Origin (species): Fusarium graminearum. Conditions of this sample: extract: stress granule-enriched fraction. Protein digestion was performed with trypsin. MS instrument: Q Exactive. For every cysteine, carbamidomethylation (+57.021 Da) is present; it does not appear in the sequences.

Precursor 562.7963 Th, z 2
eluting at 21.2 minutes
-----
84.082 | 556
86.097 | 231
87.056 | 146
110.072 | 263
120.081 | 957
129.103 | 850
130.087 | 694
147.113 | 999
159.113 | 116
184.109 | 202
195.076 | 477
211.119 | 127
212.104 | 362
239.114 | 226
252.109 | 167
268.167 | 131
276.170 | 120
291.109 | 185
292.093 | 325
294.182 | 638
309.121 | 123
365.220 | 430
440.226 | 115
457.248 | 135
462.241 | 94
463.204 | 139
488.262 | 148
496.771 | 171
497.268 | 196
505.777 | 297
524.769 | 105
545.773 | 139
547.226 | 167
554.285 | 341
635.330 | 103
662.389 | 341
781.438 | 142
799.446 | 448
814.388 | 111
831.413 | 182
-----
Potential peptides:
1. NPNHTPVAFK (confidence 0.99)
Calculated monoisotopic mass: 1123.5774 Da; Precursor mass error: +0.5 ppm; Cleavages seen: 7 of 9; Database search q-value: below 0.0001; Protein: Uncharacterized protein (MDCFG202_LOCUS449328, A0A2H3FJY9); Position in protein: 28-37; Taxon: Gibberella zeae
Annotation:
147.113 y1
294.182 y2
365.220 y3
662.389 y6
799.446 y7
457.248 y8(2+)
505.777 y9(2+)
212.104 b2
463.204 b4
831.413 b8
129.103 y1-H2O
130.087 y1-NH3
276.170 y2-H2O
781.438 y7-H2O
496.771 y9-H2O(2+)
195.076 b2-NH3
309.121 b3-NH3
547.226 b5-NH3
814.388 b8-NH3
87.056 a1
184.109 a2
554.285 prec-NH3(2+)
211.119 internal HT-CO
239.114 internal HT
252.109 internal NH
268.167 internal PVA
84.082 immonium K-NH3
110.072 immonium H
120.081 immonium F
497.268 y9-H2O(2+) iso1